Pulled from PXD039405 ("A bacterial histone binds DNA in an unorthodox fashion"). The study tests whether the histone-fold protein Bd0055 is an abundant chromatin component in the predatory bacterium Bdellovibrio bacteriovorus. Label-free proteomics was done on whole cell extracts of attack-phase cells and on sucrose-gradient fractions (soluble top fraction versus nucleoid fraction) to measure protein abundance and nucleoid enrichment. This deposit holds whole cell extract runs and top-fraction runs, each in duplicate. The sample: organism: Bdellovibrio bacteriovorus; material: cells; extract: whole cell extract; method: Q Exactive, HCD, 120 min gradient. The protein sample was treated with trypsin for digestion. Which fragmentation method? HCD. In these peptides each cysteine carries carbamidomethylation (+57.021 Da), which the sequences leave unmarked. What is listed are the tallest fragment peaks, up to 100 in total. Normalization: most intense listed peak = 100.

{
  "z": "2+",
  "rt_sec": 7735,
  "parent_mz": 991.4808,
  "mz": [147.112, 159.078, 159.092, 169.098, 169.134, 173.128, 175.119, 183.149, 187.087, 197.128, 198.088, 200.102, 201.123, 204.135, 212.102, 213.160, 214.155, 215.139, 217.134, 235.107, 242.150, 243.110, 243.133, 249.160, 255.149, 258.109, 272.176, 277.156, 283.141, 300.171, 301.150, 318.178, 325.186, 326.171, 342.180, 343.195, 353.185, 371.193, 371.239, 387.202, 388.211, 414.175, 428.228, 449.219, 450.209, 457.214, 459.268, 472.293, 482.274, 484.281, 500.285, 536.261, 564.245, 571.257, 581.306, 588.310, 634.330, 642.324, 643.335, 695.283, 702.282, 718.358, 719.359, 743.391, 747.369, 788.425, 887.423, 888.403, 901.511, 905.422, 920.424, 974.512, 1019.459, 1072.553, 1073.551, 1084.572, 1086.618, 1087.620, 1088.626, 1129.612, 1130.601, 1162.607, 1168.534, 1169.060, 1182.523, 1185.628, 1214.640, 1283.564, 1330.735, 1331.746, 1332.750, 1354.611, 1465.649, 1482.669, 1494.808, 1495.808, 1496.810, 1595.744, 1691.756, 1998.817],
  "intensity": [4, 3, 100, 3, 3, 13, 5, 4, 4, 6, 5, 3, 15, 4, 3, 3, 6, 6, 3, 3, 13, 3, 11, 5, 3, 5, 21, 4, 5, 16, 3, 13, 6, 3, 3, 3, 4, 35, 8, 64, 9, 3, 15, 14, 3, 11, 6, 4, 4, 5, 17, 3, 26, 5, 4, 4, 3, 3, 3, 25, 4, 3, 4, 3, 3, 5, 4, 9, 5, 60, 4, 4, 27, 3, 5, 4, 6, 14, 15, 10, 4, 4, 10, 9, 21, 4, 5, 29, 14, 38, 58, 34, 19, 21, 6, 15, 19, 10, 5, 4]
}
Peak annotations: 147.112: y1 +K, 204.135: y2 +G, 318.178: y3 +N, 449.219: y4 +M, 564.245: y5 +D, 695.283: y6 +M, 905.422: y8 +PI, 1019.459: y9 +N, 1182.523: y10 +Y, 1283.564: y11 +T, 1354.611: y12 +A, 1482.669: y13 +Q, 1595.744: y14 +I, 201.123: b2 +SI, 387.202: b3 +W, 500.285: b4 +I, 301.150: y3-NH3, 888.403: y8-NH3, 1465.649: y13-NH3, 482.274: b4-H2O, 173.128: a2, 472.293: a4, 200.102: int. QA, 212.102: int. NP, 214.155: int. IQ-CO, 242.150: int. IQ, 272.176: int. IW-CO, 300.171: int. IW, 325.186: int. NPI, 428.228: int. WIQ, 457.214: int. PIMD, 159.092: imm. W
Peptide matches:
* SIWIQATYNPIMDMNGK 99%
Mods: none
Molecular formula: C88H136N22O26S2
Explained intensity: 57%
Bonds covered: 14 of 16
Source protein: Chemotaxis protein (B9G79_05090, A0A1Z3N6B9)
Species: Bdellovibrio bacteriovorus